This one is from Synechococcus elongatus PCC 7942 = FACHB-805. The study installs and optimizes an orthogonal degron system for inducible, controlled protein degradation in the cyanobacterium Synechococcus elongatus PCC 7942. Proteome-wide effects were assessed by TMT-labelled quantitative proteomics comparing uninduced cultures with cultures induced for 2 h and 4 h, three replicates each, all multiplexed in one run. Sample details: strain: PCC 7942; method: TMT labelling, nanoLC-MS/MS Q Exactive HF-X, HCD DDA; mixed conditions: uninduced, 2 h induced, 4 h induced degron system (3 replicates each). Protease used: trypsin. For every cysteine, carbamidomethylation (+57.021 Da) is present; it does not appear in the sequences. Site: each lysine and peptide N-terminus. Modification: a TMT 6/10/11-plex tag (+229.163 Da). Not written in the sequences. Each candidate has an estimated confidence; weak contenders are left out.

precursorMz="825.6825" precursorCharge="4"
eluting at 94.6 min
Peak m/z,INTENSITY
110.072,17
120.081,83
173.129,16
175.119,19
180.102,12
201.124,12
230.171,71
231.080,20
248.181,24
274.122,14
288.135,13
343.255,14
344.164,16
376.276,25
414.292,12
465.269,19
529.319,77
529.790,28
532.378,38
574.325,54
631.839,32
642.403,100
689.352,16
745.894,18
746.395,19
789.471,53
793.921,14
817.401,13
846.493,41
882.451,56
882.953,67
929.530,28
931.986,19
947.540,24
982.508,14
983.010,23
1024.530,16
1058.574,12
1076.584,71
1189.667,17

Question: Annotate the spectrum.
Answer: 376.276 y1; 532.378 y2; 574.325 y7++; 631.839 y8++; 689.352 y9++; 745.894 y10++; 882.451 y12++; 931.986 y13++; 982.508 y14++; 343.255 b1; 414.292 b2; 529.319 b3; 642.403 b4; 789.471 b5; 846.493 b6; 947.540 b7; 1076.584 b8; 1189.667 b9; 817.401 y11-NH3++; 929.530 b7-H2O; 1058.574 b8-H2O; 173.129 int. TV-CO; 201.124 int. TV; 274.122 int. IC; 110.072 immonium H; 120.081 immonium F; 230.171 cleaved tag; 746.395 y10++ M+1; 882.953 y12++ M+1; 983.010 y14++ M+1

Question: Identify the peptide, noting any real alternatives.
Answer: LADLFGTELM(ox)TVICLDDYHSLDRK, probability 99%

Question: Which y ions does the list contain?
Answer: y1, y2, y7, y8, y9, y10, y12, y13 and y14.

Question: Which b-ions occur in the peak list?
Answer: b1, b2, b3, b4, b5, b6, b7, b8 and b9.